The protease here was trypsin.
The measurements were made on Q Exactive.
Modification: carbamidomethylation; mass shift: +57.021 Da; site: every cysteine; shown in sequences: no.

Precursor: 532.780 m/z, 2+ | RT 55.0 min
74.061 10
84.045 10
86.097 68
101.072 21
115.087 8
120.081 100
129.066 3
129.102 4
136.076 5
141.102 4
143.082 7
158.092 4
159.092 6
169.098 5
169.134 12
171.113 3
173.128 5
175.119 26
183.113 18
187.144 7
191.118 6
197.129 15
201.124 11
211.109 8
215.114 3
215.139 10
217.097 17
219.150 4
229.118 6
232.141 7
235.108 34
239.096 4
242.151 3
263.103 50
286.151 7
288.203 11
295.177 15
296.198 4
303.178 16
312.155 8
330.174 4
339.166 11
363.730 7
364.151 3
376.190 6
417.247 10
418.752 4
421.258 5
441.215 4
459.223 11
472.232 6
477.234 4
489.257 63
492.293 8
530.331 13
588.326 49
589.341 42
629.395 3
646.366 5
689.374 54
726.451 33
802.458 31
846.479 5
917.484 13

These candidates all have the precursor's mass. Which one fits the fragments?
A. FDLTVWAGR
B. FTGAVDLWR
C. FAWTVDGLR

FDLTVWAGR (A). The number of matched b and y ions is 11 for A, 2 for B and 3 for C.

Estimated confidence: high
Peak identities: 74.061 Imm-T; 86.097 Imm-L/I; 101.072 internal AG-CO; 120.081 Imm-F; 129.066 internal AG; 158.092 y1-NH3; 159.092 Imm-W; 173.128 internal TV-CO; 175.119 y1; 183.113 internal TV-H2O; 187.144 internal LT-CO; 197.129 internal LT-H2O; 201.124 internal TV; 215.114 y2-NH3; 215.139 internal LT; 229.118 internal DL; 232.141 y2; 235.108 a2; 263.103 b2; 286.151 y3-NH3; 303.178 y3; 376.190 b3; 459.223 b4-H2O; 472.232 y4-NH3; 477.234 b4; 489.257 y4; 588.326 y5; 689.374 y6; 802.458 y7; 917.484 y8